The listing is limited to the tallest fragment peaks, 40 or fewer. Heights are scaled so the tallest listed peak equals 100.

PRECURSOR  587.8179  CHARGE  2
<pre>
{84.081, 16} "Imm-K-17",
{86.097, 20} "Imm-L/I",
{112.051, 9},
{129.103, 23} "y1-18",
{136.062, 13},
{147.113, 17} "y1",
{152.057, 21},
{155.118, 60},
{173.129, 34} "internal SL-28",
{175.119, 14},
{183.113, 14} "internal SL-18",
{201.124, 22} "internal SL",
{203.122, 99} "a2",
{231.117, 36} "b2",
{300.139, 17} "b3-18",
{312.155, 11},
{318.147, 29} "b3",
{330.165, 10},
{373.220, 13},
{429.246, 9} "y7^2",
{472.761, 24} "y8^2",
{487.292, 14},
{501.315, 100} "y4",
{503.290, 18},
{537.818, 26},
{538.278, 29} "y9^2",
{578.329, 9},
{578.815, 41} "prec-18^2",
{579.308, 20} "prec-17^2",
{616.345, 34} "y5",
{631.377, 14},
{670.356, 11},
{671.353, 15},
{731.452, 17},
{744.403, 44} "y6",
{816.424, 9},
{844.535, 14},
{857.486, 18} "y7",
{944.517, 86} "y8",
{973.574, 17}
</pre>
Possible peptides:
- VMSLQDPTRK (confidence 99%)
Chemical formula: C49H87N15O16S
Theoretical neutral mass: 1173.6176 Da
Error: +3.1 ppm
Bonds covered: 7 of 9
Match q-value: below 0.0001
Source protein: Tryptophan--tRNA ligase (trpS, P67592)
Species: Staphylococcus aureus
Order not fixed by the main ion series: P7-R9

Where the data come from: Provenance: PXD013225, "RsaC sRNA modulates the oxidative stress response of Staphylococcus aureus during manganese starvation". Organism of origin: Staphylococcus aureus. Recorded for this sample: material: cytoplasmic proteins; method: label-free nanoLC-MS/MS. Cleaved with trypsin.